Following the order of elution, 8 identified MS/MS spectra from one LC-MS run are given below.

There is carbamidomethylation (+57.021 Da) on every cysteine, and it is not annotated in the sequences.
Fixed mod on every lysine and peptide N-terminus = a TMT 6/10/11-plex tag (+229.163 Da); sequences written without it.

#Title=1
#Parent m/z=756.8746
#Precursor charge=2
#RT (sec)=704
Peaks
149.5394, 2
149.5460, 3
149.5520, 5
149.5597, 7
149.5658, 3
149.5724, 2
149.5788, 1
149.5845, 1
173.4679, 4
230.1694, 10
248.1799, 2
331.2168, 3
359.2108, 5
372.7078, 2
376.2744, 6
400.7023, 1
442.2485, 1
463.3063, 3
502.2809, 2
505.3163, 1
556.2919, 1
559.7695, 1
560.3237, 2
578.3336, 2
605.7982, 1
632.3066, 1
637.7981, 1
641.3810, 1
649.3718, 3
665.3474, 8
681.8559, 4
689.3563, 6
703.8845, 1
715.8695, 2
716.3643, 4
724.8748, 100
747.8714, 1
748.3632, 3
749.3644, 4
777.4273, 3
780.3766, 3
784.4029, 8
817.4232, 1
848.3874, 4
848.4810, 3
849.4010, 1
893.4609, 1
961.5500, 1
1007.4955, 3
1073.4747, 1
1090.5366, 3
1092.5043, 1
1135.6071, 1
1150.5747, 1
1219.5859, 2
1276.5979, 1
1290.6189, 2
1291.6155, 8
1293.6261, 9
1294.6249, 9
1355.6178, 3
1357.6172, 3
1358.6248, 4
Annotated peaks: 376.27 [y1+]; 505.32 [y2+]; 665.35 [y3+]; 780.38 [y4+]; 893.46 [y5+]; 1007.50 [y6+]; 359.21 [b1+]; 848.39 [b5+]; 1090.54 [y7-CH4SO+]; 442.25 [b2-CH4SO+]; 556.29 [b3-CH4SO+]; 784.40 [b5-CH4SO+]; 1073.47 [b7-CH4SO+]; 331.22 [a1+]; 724.87 [precursor-CH4SO++]; 747.87 [precursor-H2O++]; 748.36 [precursor-NH3++]; 230.17 [tag ion]
Suggested sequence: EM(ox)NIDCEK (prob. 90%)

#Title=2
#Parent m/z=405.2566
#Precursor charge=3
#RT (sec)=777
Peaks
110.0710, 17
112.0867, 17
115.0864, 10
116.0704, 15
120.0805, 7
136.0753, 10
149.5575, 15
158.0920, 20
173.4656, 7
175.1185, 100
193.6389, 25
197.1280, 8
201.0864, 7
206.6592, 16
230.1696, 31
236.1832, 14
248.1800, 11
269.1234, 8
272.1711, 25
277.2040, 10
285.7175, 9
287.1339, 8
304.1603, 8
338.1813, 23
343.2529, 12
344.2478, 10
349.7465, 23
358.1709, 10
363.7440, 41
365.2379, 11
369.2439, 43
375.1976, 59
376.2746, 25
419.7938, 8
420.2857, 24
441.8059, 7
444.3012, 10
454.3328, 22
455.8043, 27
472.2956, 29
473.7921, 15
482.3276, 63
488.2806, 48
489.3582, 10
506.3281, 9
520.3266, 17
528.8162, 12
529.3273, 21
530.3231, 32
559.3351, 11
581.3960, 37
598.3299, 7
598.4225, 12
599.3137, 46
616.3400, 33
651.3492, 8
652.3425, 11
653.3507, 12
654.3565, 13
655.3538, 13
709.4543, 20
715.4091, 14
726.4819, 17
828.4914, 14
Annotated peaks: 175.12 [y1+]; 304.16 [y2+]; 375.20 [y3+]; 488.28 [y4+]; 616.34 [y5+]; 715.41 [y6+]; 828.49 [y7+]; 193.64 [b1++]; 598.42 [b3+]; 726.48 [b4+]; 363.74 [b4++]; 420.29 [b5++]; 455.80 [b6++]; 520.33 [b7++]; 158.09 [y1-NH3+]; 287.13 [y2-NH3+]; 358.17 [y3-NH3+]; 598.33 [y5-H2O+]; 599.31 [y5-NH3+]; 482.33 [b2-NH3+]; 581.40 [b3-NH3+]; 709.45 [b4-NH3+]; 201.09 [int(AE)]; 112.09 [Imm-R-NH3]; 230.17 [tag ion]
Suggested sequence: RLVQIAER (prob. 99%)

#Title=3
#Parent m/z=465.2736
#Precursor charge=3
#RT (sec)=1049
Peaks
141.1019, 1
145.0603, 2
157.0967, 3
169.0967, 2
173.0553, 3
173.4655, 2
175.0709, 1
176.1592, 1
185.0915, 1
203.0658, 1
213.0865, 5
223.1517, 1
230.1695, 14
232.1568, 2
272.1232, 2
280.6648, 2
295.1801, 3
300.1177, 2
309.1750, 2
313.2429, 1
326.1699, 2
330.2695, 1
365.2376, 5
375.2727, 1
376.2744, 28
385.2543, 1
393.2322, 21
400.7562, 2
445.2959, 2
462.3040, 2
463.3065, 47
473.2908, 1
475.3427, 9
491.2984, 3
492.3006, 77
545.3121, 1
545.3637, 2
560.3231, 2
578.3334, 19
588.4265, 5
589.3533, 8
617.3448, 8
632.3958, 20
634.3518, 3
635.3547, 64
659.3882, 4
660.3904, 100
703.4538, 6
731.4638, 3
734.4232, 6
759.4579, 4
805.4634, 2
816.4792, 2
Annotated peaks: 376.27 [y1+]; 463.31 [y2+]; 232.16 [y2++]; 578.33 [y3+]; 635.35 [y4+]; 734.42 [y5+]; 805.46 [y6+]; 393.23 [b1+]; 492.30 [b2+]; 589.35 [b3+]; 660.39 [b4+]; 759.46 [b5+]; 816.48 [b6+]; 445.30 [y2-H2O+]; 223.15 [y2-H2O++]; 560.32 [y3-H2O+]; 280.66 [y3-H2O++]; 617.34 [y4-H2O+]; 309.18 [y4-H2O++]; 365.24 [a1+]; 632.40 [a4+]; 731.46 [a5+]; 141.10 [int(PA-CO)]; 145.06 [int(GD-CO)]; 157.10 [int(VG)]; 169.10 [int(PA)]; 173.06 [int(GD)]; 175.07 [int(DS-CO)]; 203.07 [int(DS)]; 272.12 [int(VGD)]; 230.17 [tag ion]
Suggested sequence: YVPAVGDSK (prob. 99%)

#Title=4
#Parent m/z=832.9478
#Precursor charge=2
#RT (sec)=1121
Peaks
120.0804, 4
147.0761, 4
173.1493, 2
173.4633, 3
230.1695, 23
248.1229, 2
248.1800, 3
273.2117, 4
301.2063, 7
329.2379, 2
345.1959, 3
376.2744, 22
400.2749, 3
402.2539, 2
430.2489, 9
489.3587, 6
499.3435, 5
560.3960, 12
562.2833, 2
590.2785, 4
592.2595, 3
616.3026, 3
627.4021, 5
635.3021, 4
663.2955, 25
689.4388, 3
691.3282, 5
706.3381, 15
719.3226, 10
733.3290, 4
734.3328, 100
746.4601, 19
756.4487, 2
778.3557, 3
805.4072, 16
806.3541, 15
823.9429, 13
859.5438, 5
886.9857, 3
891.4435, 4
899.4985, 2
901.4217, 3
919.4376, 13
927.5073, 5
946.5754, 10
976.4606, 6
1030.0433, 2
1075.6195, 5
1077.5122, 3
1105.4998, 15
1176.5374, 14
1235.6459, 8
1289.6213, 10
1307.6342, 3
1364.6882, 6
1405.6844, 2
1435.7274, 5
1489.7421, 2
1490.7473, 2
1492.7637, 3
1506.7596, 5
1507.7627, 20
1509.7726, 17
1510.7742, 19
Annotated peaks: 376.27 [y1+]; 489.36 [y2+]; 560.40 [y3+]; 689.44 [y4+]; 746.46 [y5+]; 859.54 [y6+]; 946.58 [y7+]; 1075.62 [y8+]; 1235.65 [y9+]; 1364.69 [y10+]; 301.21 [b1+]; 430.25 [b2+]; 590.28 [b3+]; 719.32 [b4+]; 806.35 [b5+]; 919.44 [b6+]; 976.46 [b7+]; 1105.50 [b8+]; 1176.54 [b9+]; 1289.62 [b10+]; 901.42 [b6-H2O+]; 273.21 [a1+]; 402.25 [a2+]; 562.28 [a3+]; 691.33 [a4+]; 778.36 [a5+]; 891.44 [a6+]; 1077.51 [a8+]; 823.94 [precursor-H2O++]; 230.17 [tag ion]
Suggested sequence: AECESIGEAIK (prob. 99%)

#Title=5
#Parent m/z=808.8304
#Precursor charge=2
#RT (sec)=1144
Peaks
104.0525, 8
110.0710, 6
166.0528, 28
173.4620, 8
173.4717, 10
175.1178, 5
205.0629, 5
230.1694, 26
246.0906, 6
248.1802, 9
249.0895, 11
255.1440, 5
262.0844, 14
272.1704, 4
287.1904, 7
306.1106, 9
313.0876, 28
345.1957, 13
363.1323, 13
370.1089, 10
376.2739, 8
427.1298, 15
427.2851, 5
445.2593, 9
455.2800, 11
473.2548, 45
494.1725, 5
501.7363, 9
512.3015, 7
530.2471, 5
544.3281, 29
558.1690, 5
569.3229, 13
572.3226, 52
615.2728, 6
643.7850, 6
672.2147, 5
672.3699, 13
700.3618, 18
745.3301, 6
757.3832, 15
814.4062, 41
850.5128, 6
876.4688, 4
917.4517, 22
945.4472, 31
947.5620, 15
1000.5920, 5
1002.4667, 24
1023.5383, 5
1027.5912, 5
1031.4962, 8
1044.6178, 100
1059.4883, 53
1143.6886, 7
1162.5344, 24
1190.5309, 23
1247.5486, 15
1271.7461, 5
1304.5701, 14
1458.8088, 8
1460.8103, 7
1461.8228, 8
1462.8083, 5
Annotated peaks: 166.05 [y1+]; 313.09 [y2+]; 370.11 [y3+]; 427.13 [y4+]; 558.17 [y5+]; 672.21 [y7+]; 287.19 [b1+]; 455.28 [b3+]; 512.30 [b4+]; 569.32 [b5+]; 700.36 [b6+]; 757.38 [b7+]; 814.41 [b8+]; 945.45 [b9+]; 1002.47 [b10+]; 1059.49 [b11+]; 1190.53 [b12+]; 1247.55 [b13+]; 1304.57 [b14+]; 249.09 [y2-CH4SO+]; 306.11 [y3-CH4SO+]; 363.13 [y4-CH4SO+]; 494.17 [y5-CH4SO+]; 427.29 [a3+]; 672.37 [a6+]; 917.45 [a9+]; 1031.50 [a11+]; 1162.53 [a12+]; 246.09 [int(GGM)]; 262.08 [int(GGM(ox))]; 104.05 [Imm-M]; 230.17 [tag ion]
Suggested sequence: GPAGGMGGMGGMGGM(ox)M(ox) (prob. 99%)
Apparently also in the isolation window: DQVPPPTPVALPR, charge 2, m/z 808.47; its peaks: 175.12 [y1+]; 272.17 [y2+]; 473.25 [b2+]; 572.32 [b3+]; 850.51 [y8+]; 947.56 [y9+]; 1044.62 [y10+]; 1143.69 [y11+]; 1271.75 [y12+]

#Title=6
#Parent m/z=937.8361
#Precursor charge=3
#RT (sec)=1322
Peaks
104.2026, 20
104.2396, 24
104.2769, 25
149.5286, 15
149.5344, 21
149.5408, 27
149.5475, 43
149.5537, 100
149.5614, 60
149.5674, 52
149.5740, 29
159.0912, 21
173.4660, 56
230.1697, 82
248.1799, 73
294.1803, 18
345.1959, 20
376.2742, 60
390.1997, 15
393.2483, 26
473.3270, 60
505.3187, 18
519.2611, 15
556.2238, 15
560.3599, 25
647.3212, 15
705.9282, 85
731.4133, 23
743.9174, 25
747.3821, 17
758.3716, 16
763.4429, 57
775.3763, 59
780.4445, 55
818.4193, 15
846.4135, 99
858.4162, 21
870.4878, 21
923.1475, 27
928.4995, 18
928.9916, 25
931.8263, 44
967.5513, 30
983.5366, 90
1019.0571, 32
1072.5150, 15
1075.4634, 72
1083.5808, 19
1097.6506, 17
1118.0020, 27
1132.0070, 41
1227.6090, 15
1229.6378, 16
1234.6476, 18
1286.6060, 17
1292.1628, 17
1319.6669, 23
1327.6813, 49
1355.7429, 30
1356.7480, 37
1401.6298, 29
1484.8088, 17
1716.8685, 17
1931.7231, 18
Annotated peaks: 376.27 [y1+]; 505.32 [y2+]; 731.41 [y4+]; 1097.65 [y7+]; 705.93 [y10++]; 763.44 [y11++]; 870.49 [y13++]; 983.54 [y15++]; 1019.06 [y16++]; 345.20 [b1+]; 647.32 [b4+]; 775.38 [b5+]; 846.41 [b6+]; 1072.52 [b8+]; 1286.61 [b10+]; 1401.63 [b11+]; 747.38 [a5+]; 818.42 [a6+]; 931.83 [precursor-H2O+++]; 556.22 [int(PEVDD)]; 230.17 [tag ion]
Suggested sequence: DNSTQAPEVDDITVLPRPEEK (prob. 90%)

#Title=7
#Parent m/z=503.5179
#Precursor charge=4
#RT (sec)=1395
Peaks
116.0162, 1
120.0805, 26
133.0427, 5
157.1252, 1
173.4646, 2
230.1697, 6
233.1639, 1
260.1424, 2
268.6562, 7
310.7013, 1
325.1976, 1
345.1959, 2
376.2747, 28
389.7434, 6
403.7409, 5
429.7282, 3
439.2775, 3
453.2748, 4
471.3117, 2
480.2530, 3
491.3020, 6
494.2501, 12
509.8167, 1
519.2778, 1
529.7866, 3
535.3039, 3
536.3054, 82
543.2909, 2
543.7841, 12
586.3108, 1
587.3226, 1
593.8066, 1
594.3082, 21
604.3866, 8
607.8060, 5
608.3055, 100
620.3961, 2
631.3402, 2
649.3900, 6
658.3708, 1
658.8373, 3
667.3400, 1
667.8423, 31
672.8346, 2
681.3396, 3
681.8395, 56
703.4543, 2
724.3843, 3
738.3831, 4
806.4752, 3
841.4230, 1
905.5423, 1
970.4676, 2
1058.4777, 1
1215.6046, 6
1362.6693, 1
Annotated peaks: 376.27 [y1+]; 536.31 [y2+]; 268.66 [y2++]; 649.39 [y3+]; 325.20 [y3++]; 345.20 [b1+]; 587.32 [b3+]; 429.73 [b5++]; 494.25 [b6++]; 543.78 [b7++]; 1215.60 [b8+]; 608.31 [b8++]; 1362.67 [b9+]; 681.84 [b9++]; 738.38 [b10++]; 519.28 [y2-NH3+]; 260.14 [y2-NH3++]; 841.42 [b5-NH3+]; 970.47 [b6-NH3+]; 672.83 [b9-H2O++]; 120.08 [Imm-F]; 133.04 [Imm-C(cam)]; 230.17 [tag ion]
Suggested sequence: DIERDEVEFICK (prob. 99%)

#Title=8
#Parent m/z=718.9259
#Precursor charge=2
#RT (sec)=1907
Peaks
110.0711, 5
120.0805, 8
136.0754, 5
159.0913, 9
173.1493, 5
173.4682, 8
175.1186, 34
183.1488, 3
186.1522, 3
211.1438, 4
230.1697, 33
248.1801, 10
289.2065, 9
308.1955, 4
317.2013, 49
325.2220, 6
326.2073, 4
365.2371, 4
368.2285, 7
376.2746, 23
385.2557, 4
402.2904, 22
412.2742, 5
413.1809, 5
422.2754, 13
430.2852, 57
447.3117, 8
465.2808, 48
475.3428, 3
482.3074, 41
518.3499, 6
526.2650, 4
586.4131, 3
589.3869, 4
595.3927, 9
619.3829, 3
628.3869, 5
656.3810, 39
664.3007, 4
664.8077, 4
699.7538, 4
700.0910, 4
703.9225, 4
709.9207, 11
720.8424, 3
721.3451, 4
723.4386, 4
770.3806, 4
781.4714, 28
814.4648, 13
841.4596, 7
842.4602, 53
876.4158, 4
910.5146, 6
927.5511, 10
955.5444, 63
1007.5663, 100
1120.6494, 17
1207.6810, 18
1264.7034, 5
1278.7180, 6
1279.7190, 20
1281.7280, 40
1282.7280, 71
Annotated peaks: 175.12 [y1+]; 385.26 [y3+]; 482.31 [y4+]; 595.39 [y5+]; 781.47 [y6+]; 910.51 [y7+]; 1007.57 [y8+]; 1120.65 [y9+]; 317.20 [b1+]; 430.29 [b2+]; 656.38 [b4+]; 842.46 [b5+]; 955.54 [b6+]; 368.23 [y3-NH3+]; 465.28 [y4-NH3+]; 412.27 [b2-H2O+]; 289.21 [a1+]; 402.29 [a2+]; 628.39 [a4+]; 814.46 [a5+]; 927.55 [a6+]; 709.92 [precursor-H2O++]; 183.15 [int(LP-CO)]; 211.14 [int(LP)]; 308.20 [int(LPP)]; 413.18 [int(PEW)]; 526.27 [int(LPEW)]; 159.09 [Imm-W]; 230.17 [tag ion]
Suggested sequence: SLPEWLPPLR (prob. 99%)

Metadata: Sample: Thermochaetoides thermophila. Mycelium ground in liquid nitrogen, phenol extraction, trypsin digestion, TMT-10plex labelling, high-pH reversed-phase fractionation; HILIC glycopeptide enrichment with PNGase F deglycosylation; nanoLC-MS/MS data-dependent acquisition on Orbitrap. Sample conditions: strain: CGMCC 3.17990; material: mycelium; medium: CCM medium; time: 3 days growth; temperature: 30, 50 and 55 °C mixed in one TMT set; fraction: 5. The proteins were cleaved with trypsin. Precursors were fragmented using HCD; instrument: Q Exactive Plus.